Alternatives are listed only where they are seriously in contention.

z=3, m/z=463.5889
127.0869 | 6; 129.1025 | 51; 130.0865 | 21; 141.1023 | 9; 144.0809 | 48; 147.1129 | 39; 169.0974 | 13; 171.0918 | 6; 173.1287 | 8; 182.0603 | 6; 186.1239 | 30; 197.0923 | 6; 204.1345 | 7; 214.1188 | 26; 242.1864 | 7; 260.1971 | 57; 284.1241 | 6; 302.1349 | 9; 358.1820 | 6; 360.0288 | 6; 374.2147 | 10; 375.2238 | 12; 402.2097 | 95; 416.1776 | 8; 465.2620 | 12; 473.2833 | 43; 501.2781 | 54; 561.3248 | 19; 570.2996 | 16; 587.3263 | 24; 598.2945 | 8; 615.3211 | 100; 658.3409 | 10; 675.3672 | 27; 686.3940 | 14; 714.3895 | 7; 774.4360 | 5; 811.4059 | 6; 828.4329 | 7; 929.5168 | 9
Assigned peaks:
y1+ 147.11
y2+ 260.20
y3+ 375.22
y5+ 561.32
y6+ 675.37
y7+ 774.44
b4+ 402.21
b5+ 501.28
b6+ 615.32
b7+ 714.39
b8+ 828.43
y1-H2O+ 129.10
y1-NH3+ 130.09
y2-H2O+ 242.19
y6-NH3+ 658.34
b6-NH3+ 598.29
b8-NH3+ 811.41
a4+ 374.21
a5+ 473.28
a6+ 587.33
a7+ 686.39
internal VN-CO 186.12
internal VN 214.12
internal VSD-H2O 284.12
internal VSD 302.13
internal NVSD 416.18
What it could be:
1. RSTGVNVNVSDLK, 0.99
Mods: none | Theoretical neutral mass: 1387.7419 Da | Precursor error: +2.1 ppm | Backbone bonds with an ion: 8 of 12 | Protein match: Lysophospholipase D GDPD1 (Gdpd1, Q9CRY7) | Protein positions: 93-105 | Protein's organism: Mus musculus

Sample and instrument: Derived from Mus musculus. The sample: fraction: SAX fraction pH 11. Enzyme: trypsin. Fragmentation used: HCD.